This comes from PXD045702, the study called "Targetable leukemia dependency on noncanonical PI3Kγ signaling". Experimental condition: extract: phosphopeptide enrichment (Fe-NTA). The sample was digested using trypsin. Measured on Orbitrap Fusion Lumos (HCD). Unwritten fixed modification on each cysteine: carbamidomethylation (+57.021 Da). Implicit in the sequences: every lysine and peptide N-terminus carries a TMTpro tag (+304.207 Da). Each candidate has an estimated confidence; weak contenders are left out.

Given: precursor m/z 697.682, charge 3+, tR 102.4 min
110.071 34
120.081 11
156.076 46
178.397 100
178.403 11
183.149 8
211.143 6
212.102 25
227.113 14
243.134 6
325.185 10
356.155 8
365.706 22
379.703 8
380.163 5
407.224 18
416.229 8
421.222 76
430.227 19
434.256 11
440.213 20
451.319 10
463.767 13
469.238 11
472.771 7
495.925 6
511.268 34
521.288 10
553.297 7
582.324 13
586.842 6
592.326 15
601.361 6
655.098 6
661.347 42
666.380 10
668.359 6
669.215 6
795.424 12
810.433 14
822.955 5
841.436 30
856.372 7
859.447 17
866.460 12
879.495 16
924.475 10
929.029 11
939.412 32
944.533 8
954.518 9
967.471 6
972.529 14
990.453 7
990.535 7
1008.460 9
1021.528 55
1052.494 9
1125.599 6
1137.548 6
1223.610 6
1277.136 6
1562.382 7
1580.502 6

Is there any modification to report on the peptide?
Yes; phosphorylation on S4.

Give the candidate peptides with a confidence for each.
ESAS[Phospho]PTIPNLDLLEAH - 0.99

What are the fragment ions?
156.08 (y1); 227.11 (y2); 356.16 (y3); 469.24 (y4); 582.32 (y5); 810.43 (y7); 924.48 (y8); 1021.53 (y9); 511.27 (y9++); 434.26 (b1); 521.29 (b2); 592.33 (b3); 856.37 (b5); 661.35 (b4-H3PO4); 859.45 (b6-H3PO4); 939.41 (b6-H2O); 972.53 (b7-H3PO4); 1052.49 (b7-H2O); 325.19 (internal IPN); 440.21 (internal PNLD); 553.30 (internal PNLDL); 666.38 (internal PNLDLL); 110.07 (imm. H)

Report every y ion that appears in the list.
y1, y2, y3, y4, y5, y7, y8 and y9.

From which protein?
Lysine-specific demethylase PHF2 (PHF2, O75151), residues 536 to 551.

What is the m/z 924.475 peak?
m/z 924.475 is due to y8, that is, the last 8 residues (NLDLLEAH), charge 1+.